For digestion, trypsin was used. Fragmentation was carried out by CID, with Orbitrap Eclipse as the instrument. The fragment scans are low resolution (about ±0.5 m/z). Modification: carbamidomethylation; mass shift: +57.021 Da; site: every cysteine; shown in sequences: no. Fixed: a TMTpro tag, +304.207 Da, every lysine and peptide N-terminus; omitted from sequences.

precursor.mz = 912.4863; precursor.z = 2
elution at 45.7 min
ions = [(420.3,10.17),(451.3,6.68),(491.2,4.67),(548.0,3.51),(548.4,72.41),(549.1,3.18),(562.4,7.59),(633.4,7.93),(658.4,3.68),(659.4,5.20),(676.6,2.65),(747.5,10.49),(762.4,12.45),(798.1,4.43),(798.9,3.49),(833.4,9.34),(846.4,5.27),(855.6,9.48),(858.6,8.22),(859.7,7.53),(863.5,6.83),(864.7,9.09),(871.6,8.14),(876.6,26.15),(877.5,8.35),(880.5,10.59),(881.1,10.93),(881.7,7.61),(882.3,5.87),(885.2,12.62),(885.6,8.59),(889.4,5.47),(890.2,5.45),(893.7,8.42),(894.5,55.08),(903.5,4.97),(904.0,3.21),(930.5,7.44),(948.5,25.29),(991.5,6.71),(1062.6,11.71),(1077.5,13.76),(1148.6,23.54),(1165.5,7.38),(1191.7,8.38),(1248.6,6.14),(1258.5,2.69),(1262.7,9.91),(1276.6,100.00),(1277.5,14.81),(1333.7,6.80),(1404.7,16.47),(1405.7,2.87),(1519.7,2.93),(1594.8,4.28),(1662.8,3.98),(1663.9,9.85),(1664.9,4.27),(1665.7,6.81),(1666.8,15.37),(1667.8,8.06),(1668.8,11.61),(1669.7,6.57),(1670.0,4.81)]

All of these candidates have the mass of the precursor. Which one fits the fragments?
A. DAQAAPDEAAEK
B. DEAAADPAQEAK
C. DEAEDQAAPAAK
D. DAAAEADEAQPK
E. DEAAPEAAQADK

D; DAAAEADEAQPK. Matching b and y ions: 6 for A, 7 for B, 5 for C, 21 for D and 5 for E.

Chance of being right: 99%
Peak assignments: 420.3: b1; 451.3: y1; 491.2: b2; 548.4: y2; 562.4: b3; 633.4: b4; 659.4: y3-NH3; 676.6: y3; 747.5: y4; 762.4: b5; 833.4: b6; 858.6: y5-H2O; 876.6: y5; 877.5: y5 13C; 903.5: p-H2O^2+; 930.5: b7-H2O; 948.5: b7; 991.5: y6; 1062.6: y7; 1077.5: b8; 1148.6: b9; 1191.7: y8; 1248.6: a10; 1258.5: b10-H2O; 1262.7: y9; 1276.6: b10; 1277.5: b10 13C; 1333.7: y10; 1404.7: y11; 1405.7: y11 13C